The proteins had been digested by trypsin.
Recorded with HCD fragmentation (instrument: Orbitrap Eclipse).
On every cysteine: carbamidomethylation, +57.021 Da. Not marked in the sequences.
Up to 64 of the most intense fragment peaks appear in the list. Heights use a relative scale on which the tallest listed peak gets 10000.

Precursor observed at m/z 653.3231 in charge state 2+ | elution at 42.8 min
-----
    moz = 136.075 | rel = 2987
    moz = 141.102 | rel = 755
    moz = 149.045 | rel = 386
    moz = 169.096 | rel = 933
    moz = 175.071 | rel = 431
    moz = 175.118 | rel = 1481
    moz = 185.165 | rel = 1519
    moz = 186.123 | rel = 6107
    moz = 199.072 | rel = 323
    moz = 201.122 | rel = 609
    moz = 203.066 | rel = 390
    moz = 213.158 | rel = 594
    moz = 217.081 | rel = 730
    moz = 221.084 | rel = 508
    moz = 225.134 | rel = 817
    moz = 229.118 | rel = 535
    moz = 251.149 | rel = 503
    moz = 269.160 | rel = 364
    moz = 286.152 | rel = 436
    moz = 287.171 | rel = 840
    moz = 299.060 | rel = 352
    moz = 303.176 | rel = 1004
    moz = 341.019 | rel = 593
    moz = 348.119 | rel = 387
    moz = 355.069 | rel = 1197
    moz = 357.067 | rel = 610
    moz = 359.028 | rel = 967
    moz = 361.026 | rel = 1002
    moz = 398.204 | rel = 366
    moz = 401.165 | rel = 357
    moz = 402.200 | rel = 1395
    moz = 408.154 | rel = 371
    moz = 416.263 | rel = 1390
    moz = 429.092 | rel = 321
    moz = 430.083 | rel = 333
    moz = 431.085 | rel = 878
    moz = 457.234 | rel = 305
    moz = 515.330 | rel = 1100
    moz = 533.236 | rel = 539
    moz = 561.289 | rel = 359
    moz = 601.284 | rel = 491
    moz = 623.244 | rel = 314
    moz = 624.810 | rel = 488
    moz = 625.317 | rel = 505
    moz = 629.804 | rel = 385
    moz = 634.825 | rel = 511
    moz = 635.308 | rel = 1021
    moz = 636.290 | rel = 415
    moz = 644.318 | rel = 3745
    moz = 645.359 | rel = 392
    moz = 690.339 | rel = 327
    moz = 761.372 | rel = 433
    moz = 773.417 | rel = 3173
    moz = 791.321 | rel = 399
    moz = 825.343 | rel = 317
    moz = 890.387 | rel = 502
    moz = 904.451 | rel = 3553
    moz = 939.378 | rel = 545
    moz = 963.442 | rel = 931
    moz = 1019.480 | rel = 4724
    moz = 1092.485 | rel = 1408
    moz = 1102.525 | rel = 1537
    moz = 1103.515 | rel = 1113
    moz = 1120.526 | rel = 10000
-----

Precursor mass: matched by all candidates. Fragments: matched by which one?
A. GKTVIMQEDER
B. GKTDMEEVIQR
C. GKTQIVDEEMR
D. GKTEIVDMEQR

B, that is, GKTDMEEVIQR.

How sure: confident, 99%
Annotated peaks:
175.118: y1
303.176: y2
416.263: y3
515.330: y4
773.417: y6
904.451: y7
1019.480: y8
1120.526: y9
624.810: y10++
186.123: b2
287.171: b3
402.200: b4
533.236: b5
791.321: b7
890.387: b8
286.152: y2-NH3
1102.525: y9-H2O
169.096: b2-NH3
269.160: b3-H2O
644.318: p-H2O++
185.165: internal-VI-CO
199.072: internal-TD-H2O
201.122: internal-EV-CO
213.158: internal-VI
217.081: internal-TD
229.118: internal-EV
348.119: internal-TDM
625.317: y10++ 13C